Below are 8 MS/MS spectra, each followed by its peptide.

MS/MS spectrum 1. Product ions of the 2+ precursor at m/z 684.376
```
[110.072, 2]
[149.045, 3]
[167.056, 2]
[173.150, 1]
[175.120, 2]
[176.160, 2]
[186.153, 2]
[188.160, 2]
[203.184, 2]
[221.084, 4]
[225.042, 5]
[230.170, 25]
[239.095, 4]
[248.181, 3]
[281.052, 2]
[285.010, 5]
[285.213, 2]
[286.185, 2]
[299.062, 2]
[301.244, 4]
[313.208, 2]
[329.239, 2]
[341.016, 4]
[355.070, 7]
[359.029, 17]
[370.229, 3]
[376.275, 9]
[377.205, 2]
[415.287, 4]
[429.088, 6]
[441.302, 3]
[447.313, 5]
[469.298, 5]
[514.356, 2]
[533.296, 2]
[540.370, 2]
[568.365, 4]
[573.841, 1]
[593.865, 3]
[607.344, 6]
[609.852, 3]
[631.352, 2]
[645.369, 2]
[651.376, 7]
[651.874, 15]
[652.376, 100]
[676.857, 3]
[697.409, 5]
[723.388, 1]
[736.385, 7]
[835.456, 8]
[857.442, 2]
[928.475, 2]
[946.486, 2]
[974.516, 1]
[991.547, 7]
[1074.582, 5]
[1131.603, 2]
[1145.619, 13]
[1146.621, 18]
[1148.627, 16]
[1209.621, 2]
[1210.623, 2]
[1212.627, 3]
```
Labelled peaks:
mz,ion
652.376,precursor-CH4SO^2+
230.170,whole tag
376.275,y_1
835.456,y_5
736.385,y_4
991.547,y_7
607.344,y_3
697.409,b_5-CH4SO
469.298,b_3-CH4SO
447.313,y_2
568.365,b_4-CH4SO
370.229,b_2-CH4SO
928.475,b_7-CH4SO
377.205,b_1
857.442,b_6-CH4SO
533.296,b_3
974.516,y_7-NH3
Proposed sequence: [TMT6plex]-M[Oxidation]GVVEC[Carbamidomethyl]AK[TMT6plex]
Est. probability: 90%
Protein match: Proliferation-associated protein 2G4 (Pa2g4, Q6AYD3) | Order not fixed by the main ion series: G2-V3

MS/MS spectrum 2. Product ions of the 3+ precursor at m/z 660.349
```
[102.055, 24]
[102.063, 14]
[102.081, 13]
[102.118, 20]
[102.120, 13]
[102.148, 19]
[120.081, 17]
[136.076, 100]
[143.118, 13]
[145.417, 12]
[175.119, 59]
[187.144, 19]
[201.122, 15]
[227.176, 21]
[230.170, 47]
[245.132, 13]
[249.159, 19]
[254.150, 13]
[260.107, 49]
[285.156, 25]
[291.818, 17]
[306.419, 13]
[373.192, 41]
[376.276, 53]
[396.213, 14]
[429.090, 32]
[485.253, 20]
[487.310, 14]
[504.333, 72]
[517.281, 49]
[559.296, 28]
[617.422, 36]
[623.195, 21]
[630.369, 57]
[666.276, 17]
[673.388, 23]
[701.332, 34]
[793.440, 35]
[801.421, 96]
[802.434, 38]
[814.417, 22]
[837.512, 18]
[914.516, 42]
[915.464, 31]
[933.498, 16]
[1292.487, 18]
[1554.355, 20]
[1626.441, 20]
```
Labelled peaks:
mz,ion
136.076,imm. Y
175.119,y_1
630.369,b_4
517.281,b_3
230.170,whole tag
793.440,b_5
701.332,y_5
915.464,y_7
102.055,imm. E
814.417,y_6
485.253,y_3
120.081,imm. F
933.498,b_7-H2O
Proposed sequence: [TMT6plex]-EASIYTGITLSEYFR
Est. probability: 99%
Protein match: V-type proton ATPase catalytic subunit A (Atp6v1a, A0A1W2Q641) | Order not fixed by the main ion series: E1-S3, T6-I8, S11-E12, Y13-F14

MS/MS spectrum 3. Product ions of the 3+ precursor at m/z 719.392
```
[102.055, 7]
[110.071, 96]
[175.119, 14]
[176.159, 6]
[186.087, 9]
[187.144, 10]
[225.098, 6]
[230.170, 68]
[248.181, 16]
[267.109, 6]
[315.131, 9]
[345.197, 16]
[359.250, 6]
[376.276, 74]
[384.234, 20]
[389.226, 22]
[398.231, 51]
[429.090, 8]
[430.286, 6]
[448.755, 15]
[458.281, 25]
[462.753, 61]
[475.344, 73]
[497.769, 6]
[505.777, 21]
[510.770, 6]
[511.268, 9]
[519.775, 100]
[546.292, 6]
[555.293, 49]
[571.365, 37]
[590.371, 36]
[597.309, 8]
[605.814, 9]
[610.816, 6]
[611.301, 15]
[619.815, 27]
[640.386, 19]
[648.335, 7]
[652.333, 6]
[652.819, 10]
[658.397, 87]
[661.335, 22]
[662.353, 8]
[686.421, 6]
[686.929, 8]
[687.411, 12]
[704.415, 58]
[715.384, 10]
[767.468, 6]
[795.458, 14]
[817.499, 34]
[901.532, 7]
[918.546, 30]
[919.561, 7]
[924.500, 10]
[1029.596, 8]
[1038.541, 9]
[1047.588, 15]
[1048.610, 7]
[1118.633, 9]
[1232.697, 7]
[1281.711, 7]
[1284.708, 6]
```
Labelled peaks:
mz,ion
519.775,b_7^2+
110.071,imm. H
658.397,b_4
376.276,y_1
475.344,y_2
230.170,whole tag
462.753,b_6^2+
704.415,y_4
398.231,b_5^2+
555.293,b_8^2+
571.365,b_3
590.371,y_3
817.499,y_5
918.546,y_6
619.815,b_9^2+
458.281,b_2
661.335,b_10-H2O^2+
389.226,b_5-H2O^2+
640.386,b_4-H2O
345.197,b_1
1047.588,y_7
611.301,b_9-NH3^2+
795.458,b_5
924.500,b_6
1118.633,y_8
186.087,internal NA
1038.541,b_7
315.131,internal ENA
102.055,imm. E
267.109,internal HE
610.816,b_9-H2O^2+
510.770,b_7-H2O^2+
359.250,y_1-NH3
225.098,internal SH
546.292,b_8-H2O^2+
430.286,a_2
Proposed sequence: [TMT6plex]-DLLSHENAETLNDVK[TMT6plex]
Est. probability: 99%
Protein match: Calcium uniporter protein (Mcu, A6K3V1) | Order not fixed by the main ion series: none

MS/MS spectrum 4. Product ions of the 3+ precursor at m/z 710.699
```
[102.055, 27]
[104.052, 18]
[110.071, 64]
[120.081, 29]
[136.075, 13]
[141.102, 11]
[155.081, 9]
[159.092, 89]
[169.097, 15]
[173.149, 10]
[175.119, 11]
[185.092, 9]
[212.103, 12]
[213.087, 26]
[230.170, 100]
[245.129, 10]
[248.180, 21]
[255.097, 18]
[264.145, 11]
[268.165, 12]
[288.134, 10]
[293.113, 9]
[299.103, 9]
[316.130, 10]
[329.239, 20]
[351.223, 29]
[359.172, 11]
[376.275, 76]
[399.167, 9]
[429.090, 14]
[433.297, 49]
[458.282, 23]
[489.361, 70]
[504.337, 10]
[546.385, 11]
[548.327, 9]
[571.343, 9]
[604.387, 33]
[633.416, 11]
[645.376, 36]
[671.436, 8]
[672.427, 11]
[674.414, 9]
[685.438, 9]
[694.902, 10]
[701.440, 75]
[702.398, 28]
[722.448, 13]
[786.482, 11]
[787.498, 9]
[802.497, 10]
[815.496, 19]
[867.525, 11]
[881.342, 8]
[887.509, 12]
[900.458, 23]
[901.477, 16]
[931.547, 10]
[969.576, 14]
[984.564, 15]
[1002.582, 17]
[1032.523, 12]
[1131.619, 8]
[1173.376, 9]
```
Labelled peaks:
mz,ion
230.170,whole tag
159.092,imm. W
376.275,y_1
701.440,y_4
489.361,y_2
604.387,y_3
351.223,y_4^2+
102.055,imm. E
255.097,b_2-H2O
984.564,y_7-H2O
268.165,internal PAV
802.497,y_5
Proposed sequence: [Acetyl]-TEWETATPAVAETPDIK[TMT6plex]
Est. probability: 90%
Protein match: Small ribosomal subunit protein uS7 (Rps5, P24050) | Order not fixed by the main ion series: T1-E12

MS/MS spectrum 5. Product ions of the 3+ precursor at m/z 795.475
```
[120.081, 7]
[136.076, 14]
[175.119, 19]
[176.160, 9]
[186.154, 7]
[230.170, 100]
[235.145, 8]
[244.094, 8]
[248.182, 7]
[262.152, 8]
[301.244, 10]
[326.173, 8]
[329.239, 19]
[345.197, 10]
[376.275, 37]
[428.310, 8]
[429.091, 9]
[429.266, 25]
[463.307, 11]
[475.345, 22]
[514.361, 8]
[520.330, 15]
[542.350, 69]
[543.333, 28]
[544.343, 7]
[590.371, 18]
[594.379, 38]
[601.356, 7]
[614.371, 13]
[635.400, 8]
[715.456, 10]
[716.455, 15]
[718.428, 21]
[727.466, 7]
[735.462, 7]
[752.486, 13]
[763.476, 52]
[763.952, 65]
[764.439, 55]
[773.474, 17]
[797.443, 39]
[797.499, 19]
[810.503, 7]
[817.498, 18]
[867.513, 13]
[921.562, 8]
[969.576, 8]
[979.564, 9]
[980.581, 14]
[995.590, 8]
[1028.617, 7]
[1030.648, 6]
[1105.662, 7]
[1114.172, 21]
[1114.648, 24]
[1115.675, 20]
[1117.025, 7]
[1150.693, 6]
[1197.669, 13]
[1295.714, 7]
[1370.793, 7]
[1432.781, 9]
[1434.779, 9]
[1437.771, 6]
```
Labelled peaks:
mz,ion
230.170,whole tag
594.379,y_8^2+
376.275,y_1
543.333,b_3
329.239,b_1
773.474,y_6
520.330,y_3
716.455,y_5
614.371,b_4
1197.669,b_10
463.307,y_2
301.244,a_1
428.310,b_2
727.466,b_5
Proposed sequence: [TMT6plex]-VVDALGNAIDGK[TMT6plex]GPVGSK[TMT6plex]
Est. probability: 99%
Order not fixed by the main ion series: G6-D10, G11-K12, P14-V15

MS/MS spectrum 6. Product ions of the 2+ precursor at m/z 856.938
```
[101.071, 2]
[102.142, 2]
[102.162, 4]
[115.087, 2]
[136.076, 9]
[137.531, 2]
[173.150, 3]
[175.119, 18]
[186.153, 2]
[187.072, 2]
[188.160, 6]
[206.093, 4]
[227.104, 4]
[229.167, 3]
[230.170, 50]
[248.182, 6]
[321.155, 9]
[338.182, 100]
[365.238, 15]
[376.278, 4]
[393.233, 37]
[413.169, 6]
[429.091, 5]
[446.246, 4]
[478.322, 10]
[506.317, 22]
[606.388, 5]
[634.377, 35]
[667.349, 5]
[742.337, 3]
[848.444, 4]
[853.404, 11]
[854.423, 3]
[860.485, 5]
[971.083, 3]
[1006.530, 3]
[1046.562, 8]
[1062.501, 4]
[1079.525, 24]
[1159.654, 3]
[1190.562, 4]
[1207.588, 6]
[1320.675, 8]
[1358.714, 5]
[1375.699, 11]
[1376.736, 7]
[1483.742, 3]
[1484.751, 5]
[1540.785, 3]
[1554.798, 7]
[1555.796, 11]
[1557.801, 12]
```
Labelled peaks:
mz,ion
338.182,y_2
230.170,whole tag
393.233,b_1
634.377,b_3
506.317,b_2
175.119,y_1
365.238,a_1
853.404,y_7
1375.699,b_10
478.322,a_2
321.155,y_2-NH3
136.076,imm. Y
413.169,internal PEGE
606.388,a_3
227.104,internal PE
187.072,internal EG
101.071,imm. Q
Proposed sequence: [TMT6plex]-YIQPEGEITDYR
Est. probability: 99%
Protein match: Interferon stimulated exonuclease gene 20 (Isg20, A0A0G2KA38) | Order not fixed by the main ion series: P4-E5, G6-D10

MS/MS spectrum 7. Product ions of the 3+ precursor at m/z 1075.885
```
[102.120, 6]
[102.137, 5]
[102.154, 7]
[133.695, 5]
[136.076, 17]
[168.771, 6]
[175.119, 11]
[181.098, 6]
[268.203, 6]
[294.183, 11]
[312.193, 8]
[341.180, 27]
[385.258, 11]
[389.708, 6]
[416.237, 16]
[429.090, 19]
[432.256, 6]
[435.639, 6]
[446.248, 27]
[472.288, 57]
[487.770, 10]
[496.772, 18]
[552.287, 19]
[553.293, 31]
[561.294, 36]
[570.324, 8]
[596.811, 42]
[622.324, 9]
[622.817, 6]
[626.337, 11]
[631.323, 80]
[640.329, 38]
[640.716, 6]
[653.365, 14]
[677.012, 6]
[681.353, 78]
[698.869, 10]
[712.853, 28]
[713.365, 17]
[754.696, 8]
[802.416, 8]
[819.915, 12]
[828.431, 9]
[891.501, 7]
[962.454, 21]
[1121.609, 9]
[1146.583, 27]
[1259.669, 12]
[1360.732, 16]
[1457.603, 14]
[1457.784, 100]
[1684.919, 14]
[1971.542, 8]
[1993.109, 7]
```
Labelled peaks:
mz,ion
631.323,b_10-H2O^2+
681.353,b_4
472.288,y_4
596.811,b_9^2+
640.329,b_10^2+
561.294,b_8^2+
553.293,b_3
712.853,b_11-H2O^2+
341.180,b_4^2+
446.248,b_6^2+
962.454,y_8
552.287,b_8-H2O^2+
496.772,b_7^2+
136.076,imm. Y
416.237,b_2
819.915,b_13-NH3^2+
175.119,y_1
385.258,y_3
294.183,internal PLT-H2O
487.770,b_7-H2O^2+
828.431,b_13^2+
312.193,internal PLT
802.416,y_7
891.501,b_6
389.708,b_5^2+
Proposed sequence: [TMT6plex]-ADHQPLTEASYVNLPTIALC[Carbamidomethyl]NTDSPLR
Est. probability: 99%
Order not fixed by the main ion series: A1-D2, Y11-N13, L14-L19, N21-D23, P25-L26

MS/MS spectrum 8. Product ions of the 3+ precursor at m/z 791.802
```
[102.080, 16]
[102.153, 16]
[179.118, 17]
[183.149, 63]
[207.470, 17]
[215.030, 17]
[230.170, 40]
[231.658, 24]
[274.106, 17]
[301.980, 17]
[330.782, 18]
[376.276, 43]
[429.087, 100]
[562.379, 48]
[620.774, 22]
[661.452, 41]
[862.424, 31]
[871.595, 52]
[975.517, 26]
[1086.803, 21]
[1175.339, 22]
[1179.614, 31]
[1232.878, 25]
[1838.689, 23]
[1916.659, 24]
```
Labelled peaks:
mz,ion
871.595,y_6
562.379,y_3
376.276,y_1
661.452,y_4
862.424,b_5
1179.614,b_8
975.517,b_6
Proposed sequence: [TMT6plex]-VM[Oxidation]QEEIFGPILPIVSVK[TMT6plex]
Est. probability: 90%
Protein match: Aldehyde dehydrogenase family 3 member A2 (Aldh3a2, P30839) | Order not fixed by the main ion series: V1-E5, F7-G8, P9-L11, P12-I13, S15-V16

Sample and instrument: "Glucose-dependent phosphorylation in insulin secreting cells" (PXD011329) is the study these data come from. The sample derives from Rattus norvegicus. Peptides were generated by digestion with trypsin. Acquisition instrument: LTQ Orbitrap Elite.